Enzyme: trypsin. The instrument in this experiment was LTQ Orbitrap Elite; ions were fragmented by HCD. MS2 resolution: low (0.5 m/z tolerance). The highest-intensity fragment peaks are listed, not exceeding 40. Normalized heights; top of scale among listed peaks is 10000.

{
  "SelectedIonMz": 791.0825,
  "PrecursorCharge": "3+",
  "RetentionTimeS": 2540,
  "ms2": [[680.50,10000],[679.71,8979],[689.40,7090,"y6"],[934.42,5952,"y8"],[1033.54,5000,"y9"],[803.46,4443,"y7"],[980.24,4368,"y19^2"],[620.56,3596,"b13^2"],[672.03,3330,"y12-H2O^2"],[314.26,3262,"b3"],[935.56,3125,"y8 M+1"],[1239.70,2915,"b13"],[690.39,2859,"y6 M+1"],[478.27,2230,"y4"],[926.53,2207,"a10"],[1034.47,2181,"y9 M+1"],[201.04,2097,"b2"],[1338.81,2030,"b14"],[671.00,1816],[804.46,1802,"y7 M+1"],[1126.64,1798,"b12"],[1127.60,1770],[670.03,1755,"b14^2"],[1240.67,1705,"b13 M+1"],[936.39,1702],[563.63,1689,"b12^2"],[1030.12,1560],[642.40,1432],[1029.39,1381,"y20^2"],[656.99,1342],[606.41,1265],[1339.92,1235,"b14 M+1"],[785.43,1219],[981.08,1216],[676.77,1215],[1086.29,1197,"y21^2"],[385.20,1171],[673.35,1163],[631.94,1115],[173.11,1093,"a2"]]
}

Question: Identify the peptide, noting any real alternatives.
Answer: AELVGGGLKEGDLVVMNPNPAYK
Chance of being right: 99%